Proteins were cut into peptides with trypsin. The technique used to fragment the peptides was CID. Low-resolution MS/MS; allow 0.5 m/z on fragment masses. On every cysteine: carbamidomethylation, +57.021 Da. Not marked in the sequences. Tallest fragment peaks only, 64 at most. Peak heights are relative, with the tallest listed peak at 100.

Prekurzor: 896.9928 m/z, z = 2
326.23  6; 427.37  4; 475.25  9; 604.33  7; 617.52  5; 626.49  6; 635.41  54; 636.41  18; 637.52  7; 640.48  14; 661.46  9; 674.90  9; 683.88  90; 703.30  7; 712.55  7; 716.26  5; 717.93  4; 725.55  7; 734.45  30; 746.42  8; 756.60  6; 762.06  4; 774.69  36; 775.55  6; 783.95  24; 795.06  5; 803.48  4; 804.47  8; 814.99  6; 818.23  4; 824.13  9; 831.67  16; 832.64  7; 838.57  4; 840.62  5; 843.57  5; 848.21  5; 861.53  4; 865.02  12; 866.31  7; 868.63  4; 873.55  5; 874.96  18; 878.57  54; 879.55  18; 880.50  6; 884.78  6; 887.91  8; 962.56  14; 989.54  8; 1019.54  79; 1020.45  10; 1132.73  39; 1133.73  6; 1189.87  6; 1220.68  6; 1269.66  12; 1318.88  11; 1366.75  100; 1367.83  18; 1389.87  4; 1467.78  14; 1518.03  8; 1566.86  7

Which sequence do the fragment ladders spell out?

Charge 2+ and m/z 896.9928 put the neutral mass of the precursor at 1791.971 Da.

y fragments, read from the C-terminus, starting with one water and one proton (19.018):
y? 475.25: +456.23 = residues not identified by this step
y? 604.33: +129.08 = E
y? 703.30: +98.97 = V
y? 804.47: +101.17 = T
y? 962.56: +158.09 = a gap consistent with A + S, or G + T
y? 1019.54: +56.98 = G
y? 1132.73: +113.19 = L/I
y? 1269.66: +136.93 = H
y? 1366.75: +97.09 = P
y? 1467.78: +101.03 = T
y? 1566.86: +99.08 = V
Delta (MH+ - last y): 226.12 = a gap consistent with E + P, or L/I + L/I

b ions in order from the N-terminus, measured from a proton (1.007):
b? 326.23: +325.22 = residues not identified by this step
b? 427.37: +101.14 = T
b? 661.46: +234.09 = a gap consistent with A + Y, or F + S, or H + P, or M(+15.99) + S
b? 774.69: +113.23 = L/I
b? 989.54: +214.85 = a gap consistent with K/Q + S, or N + T
b? 1189.87: +200.33 = a gap consistent with A + E, or L/I + S, or T + V
b? 1318.88: +129.01 = E
b? 1389.87: +70.99 = A
b? 1518.03: +128.16 = K/Q
Subtract the last b ion from the whole peptide (MH+, less water): 256.94 = a gap consistent with A + W, or C(+57.02) + P, or E + K/Q, or R + T

These singly charged ions give only part of the sequence: [gap 226.12]VTPHLG[gap 158.09]TVEA(K/Q)[gap 256.94]. Leu and Ile weigh the same, so both are written L.

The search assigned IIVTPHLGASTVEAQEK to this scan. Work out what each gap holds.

Gap 226.12 -> II (226.168)
Gap 158.09 -> AS (158.069)
Gap 256.94 -> EK (257.138)
The whole peptide comes to 1791.973 Da, against 1791.971 measured.

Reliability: 0.99
Annotated peaks: b3 326.23, b4 427.37, y4 475.25, y5 604.33, y12^2+ 635.41, b6 661.46, y13-H2O^2+ 674.90, y13^2+ 683.88, y6 703.30, y14^2+ 734.45, a7 746.42, b7-H2O 756.60, b7 774.69, b7 isotope 775.55, y15^2+ 783.95, a8 803.48, y7 804.47, b16^2+ 824.13, b8 or y16-H2O^2+ 831.67, y16^2+ 840.62, y8-H2O 873.55, y9 962.56, b10 989.54, y10 1019.54, y10 isotope 1020.45, y11 1132.73, y11 isotope 1133.73, b12 1189.87, y12 1269.66, b13 1318.88, y13 1366.75, y13 isotope 1367.83, b14 1389.87, y14 1467.78, b15 1518.03, y15 1566.86